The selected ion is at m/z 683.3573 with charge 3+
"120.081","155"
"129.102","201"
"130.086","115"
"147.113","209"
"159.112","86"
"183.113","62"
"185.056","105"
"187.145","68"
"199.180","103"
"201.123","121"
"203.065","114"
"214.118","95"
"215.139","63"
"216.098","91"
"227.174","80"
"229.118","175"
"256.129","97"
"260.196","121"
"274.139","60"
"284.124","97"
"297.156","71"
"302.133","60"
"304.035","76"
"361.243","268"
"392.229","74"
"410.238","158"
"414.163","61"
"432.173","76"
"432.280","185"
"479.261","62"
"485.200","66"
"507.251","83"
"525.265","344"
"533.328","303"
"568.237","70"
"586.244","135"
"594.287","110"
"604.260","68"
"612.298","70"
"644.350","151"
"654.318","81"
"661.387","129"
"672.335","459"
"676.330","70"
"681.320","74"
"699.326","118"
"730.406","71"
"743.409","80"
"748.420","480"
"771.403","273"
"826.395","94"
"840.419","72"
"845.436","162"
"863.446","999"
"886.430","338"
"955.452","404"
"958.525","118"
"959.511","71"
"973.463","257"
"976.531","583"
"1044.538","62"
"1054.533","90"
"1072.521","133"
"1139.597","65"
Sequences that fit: {"[Gln->pyro-Glu]-QGKLDFVDSVLDSQTATIK": "confident, 99%"}
Theoretical neutral mass: 2047.0474 Da
Precursor mass error: +1.3 ppm
Intensity explained: 81%
Backbone bonds with an ion: 16 of 18
From protein: Efflux transporter, RND family, MFP subunit (ttgA, A0AAI8QGT8)
Position in protein: 245-263
Organism: Helicobacter cinaedi
Neutral mass: 2047.050 Da
Fragment annotation:
imm. F 120.08
y1-H2O 129.10
y1-NH3 130.09
y1 147.11
internal-DS-H2O 185.06
internal-TI-CO 187.15
internal-LD-CO 201.12
internal-DS 203.07
internal-TI 215.14
internal-SQ 216.10
internal-LD 229.12
internal-TAT-H2O 256.13
y2 260.20
internal-TAT 274.14
internal-VDS-H2O 284.12
b3 297.16
internal-VDS 302.13
y3 361.24
b4-H2O 392.23
b4 410.24
internal-DSQT 432.17
y4 432.28
b5-H2O 507.25
b5 525.27
y5 533.33
b6-H2O 654.32
y6 661.39
b6 672.34
y7-H2O 730.41
a7 743.41
y7 748.42
b7 771.40
y8-H2O 845.44
y8 863.45
b8 886.43
b9-H2O 955.45
y9-H2O 958.53
y9-NH3 959.51
b9 973.46
y9 976.53
a10 1044.54
b10 1072.52

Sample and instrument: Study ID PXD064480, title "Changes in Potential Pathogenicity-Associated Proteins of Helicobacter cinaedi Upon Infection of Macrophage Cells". The origin of the sample is Helicobacter cinaedi CCUG 18818 = ATCC BAA-847. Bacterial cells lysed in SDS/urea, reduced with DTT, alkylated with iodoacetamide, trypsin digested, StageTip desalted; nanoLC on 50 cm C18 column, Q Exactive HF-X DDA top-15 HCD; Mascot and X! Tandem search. Sample conditions: strain: ATCC BAA-847. Protein cleavage by trypsin.